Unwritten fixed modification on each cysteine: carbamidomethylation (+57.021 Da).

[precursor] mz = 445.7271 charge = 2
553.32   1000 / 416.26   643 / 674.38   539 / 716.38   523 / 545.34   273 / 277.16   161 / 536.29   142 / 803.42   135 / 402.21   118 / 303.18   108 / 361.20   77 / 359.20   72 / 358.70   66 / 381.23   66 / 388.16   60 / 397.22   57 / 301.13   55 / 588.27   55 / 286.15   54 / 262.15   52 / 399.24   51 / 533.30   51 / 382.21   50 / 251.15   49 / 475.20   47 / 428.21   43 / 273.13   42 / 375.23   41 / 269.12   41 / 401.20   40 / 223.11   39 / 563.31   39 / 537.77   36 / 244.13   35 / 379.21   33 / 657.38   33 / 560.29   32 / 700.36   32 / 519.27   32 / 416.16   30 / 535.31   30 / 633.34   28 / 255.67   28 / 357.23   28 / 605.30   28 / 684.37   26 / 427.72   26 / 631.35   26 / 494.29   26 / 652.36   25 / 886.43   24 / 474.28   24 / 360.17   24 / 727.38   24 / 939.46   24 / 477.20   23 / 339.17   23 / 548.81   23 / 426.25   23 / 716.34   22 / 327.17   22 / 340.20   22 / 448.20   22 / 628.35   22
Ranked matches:
- SSYHLQR: almost certain
Molecular formula: C38H59N13O12
Share of listed intensity explained: 59%
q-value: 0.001
Neutral mass: 889.440 Da
Assignments: y2 = 303.18, y3 = 416.26, y4 = 553.32, y4^2 = 277.16, y5 = 716.38, y5^2 = 358.70, y6 = 803.42, y6^2 = 402.21, b4 = 475.20, b5 = 588.27, b6 = 716.34, y2-17 = 286.15, y3-17 = 399.24, y4-18 = 535.31, y4-17 = 536.29, a5 = 560.29, internal YH-28 = 273.13, internal YH = 301.13, internal SYH = 388.16

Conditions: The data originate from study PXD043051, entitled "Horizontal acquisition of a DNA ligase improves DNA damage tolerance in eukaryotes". The specimen is from Adineta vaga. Sample details: material: whole animal soluble protein extract. Proteins were subjected to digestion with trypsin. Acquisition instrument: timsTOF Pro.